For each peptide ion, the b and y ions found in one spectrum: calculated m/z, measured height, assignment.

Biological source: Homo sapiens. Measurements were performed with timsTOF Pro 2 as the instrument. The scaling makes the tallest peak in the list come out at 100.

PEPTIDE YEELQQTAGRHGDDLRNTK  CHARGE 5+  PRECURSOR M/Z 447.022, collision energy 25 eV
293.113 <48> [b2] 316.198 <96> [y5++] 422.156 <24> [b3] 535.240 <51> [b4] 588.786 <48> [b10++]
631.389 <22> [y5] 634.826 <100> [y11++] 663.298 <22> [b5] 670.345 <57> [y12++] 720.869 <58> [y13++]
746.416 <25> [y6] 861.442 <27> [y7] 918.464 <9> [y8] 1055.523 <39> [y9]

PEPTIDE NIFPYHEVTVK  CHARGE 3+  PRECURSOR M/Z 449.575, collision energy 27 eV
356.703 <100> [y6++] 438.235 <50> [y7++] 446.297 <73> [y4] 451.214 <68> [b7++] 486.761 <96> [y8++]
575.340 <65> [y5] 635.319 <48> [b5] 712.399 <32> [y6] 875.462 <47> [y7]

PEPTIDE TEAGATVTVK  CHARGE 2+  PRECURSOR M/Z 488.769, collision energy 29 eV
231.098 <53> [b2] 246.181 <22> [y2] 302.135 <33> [b3] 347.229 <19> [y3] 446.297 <4> [y4]
531.241 <23> [b6] 547.345 <33> [y5] 618.382 <26> [y6] 675.404 <75> [y7] 731.357 <23> [b8]
746.441 <100> [y8] 875.483 <40> [y9]

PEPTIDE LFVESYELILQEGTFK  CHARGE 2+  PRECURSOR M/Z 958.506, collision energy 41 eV
261.160 <64> [b2] 294.181 <98> [y2] 360.228 <26> [b3] 452.250 <64> [y4] 489.271 <91> [b4]
576.303 <27> [b5] 581.293 <79> [y5] 709.352 <100> [y6] 739.366 <63> [b6] 822.436 <41> [y7]
868.409 <20> [b7] 935.520 <65> [y8] 981.493 <54> [b8] 1048.604 <67> [y9] 1094.577 <100> [b9]
1177.646 <35> [y10] 1207.661 <77> [b10] 1335.719 <51> [b11] 1340.710 <47> [y11] 1427.742 <95> [y12]
1556.784 <38> [y13] 1655.853 <23> [y14]

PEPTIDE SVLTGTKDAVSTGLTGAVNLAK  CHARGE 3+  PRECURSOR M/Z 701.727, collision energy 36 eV
401.239 <100> [b4] 559.309 <36> [b6] 615.382 <54> [y6] 672.404 <77> [y7] 716.388 <48> [b15++]
773.452 <76> [y8] 802.430 <29> [b8] 873.468 <35> [b9] 886.536 <37> [y9] 943.557 <36> [y10]
959.036 <31> [y20++] 972.536 <36> [b10] 1044.605 <23> [y11] 1059.568 <51> [b11] 1217.637 <36> [b13]